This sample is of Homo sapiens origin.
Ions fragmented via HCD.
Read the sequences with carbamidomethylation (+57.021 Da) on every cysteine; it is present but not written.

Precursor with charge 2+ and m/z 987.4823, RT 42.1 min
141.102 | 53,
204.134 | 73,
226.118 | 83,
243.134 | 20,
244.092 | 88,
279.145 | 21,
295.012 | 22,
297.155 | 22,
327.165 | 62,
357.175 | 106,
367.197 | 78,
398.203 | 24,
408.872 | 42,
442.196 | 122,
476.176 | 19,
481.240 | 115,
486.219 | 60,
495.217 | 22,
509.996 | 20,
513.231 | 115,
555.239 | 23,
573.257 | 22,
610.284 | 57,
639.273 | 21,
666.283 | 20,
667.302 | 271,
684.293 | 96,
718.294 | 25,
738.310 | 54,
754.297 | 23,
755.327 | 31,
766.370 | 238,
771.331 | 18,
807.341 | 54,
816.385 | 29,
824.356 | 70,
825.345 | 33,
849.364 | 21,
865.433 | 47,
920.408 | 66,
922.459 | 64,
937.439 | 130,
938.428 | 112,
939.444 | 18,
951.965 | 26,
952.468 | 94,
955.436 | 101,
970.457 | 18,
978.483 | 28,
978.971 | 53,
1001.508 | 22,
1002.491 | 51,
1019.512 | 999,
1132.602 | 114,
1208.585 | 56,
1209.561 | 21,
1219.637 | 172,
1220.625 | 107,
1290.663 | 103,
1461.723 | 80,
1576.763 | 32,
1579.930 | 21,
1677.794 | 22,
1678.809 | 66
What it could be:
#1 APQTDGNASLPGVVGENYGK, probability 0.99
Elemental formula: C84H132N24O31
Calculated monoisotopic mass: 1972.9490 Da
Intensity explained: 78%
Backbone bonds with an ion: 16 of 19
Interpreted peaks: 141.102 [a2], 204.134 [y2], 226.118 [internal-PQ], 244.092 [internal-EN], 279.145 [b3-H2O], 297.155 [b3], 327.165 [internal-PQT], 367.197 [y3], 398.203 [b4], 481.240 [y4], 495.217 [b5-H2O], 513.231 [b5], 610.284 [y5], 666.283 [b7-H2O], 667.302 [y6], 684.293 [b7], 738.310 [b8-NH3], 755.327 [b8], 766.370 [y7], 824.356 [b9-H2O], 825.345 [b9-NH3], 865.433 [y8], 922.459 [y9], 937.439 [b10-H2O], 938.428 [b10-NH3], 951.965 [y19 2+], 955.436 [b10], 978.483 [precursor-H2O 2+], 978.971 [precursor-NH3 2+], 1001.508 [y10-H2O], 1002.491 [y10-NH3], 1019.512 [y10], 1132.602 [y11], 1208.585 [b13], 1219.637 [y12], 1290.663 [y13], 1461.723 [y15], 1576.763 [y16], 1677.794 [y17]